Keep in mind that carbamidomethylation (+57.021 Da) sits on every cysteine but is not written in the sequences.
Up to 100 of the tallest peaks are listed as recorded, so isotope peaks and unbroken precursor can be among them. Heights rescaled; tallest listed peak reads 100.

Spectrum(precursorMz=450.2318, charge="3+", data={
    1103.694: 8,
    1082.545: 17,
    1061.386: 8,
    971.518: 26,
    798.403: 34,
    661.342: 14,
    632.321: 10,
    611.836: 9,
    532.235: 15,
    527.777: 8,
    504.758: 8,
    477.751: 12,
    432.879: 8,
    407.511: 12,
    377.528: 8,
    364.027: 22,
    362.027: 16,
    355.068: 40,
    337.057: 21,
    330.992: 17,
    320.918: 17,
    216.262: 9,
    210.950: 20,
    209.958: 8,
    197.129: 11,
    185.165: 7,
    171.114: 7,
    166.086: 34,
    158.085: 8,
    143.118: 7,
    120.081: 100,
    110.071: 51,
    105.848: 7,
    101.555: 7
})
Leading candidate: RFPPYHVGQTF
Est. probability: 0.99
PTMs: none
Chemical formula: C65H89N17O15
Calculated mass: 1347.6724 Da
Error: +0.9 ppm
Explained intensity: 43%
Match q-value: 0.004
Protein: Y-box-binding protein 3 (YBX3, P16989)
Species: Homo sapiens
Precursor neutral mass: 1347.674 Da
Termini: one end was not made by the enzyme
Stretches of unproven order: R1-Y5, V7-G8
Annotated peaks: 110.07: H immonium | 120.08: F immonium | 166.09: y1 | 477.75: b8++ | 661.34: b5 | 798.40: b6 | 1082.55: b9

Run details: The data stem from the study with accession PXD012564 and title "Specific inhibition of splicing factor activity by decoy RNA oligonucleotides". Taxon: Homo sapiens. Sample conditions: strain: HEK293; material: nuclear extract; extract: biotinylated RNA oligonucleotide pull-down. Peptides were produced with trypsin as the protease. The mass spectrometer was Q Exactive. Where isotope peaks gave a fragment's charge, it was converted to its singly charged m/z.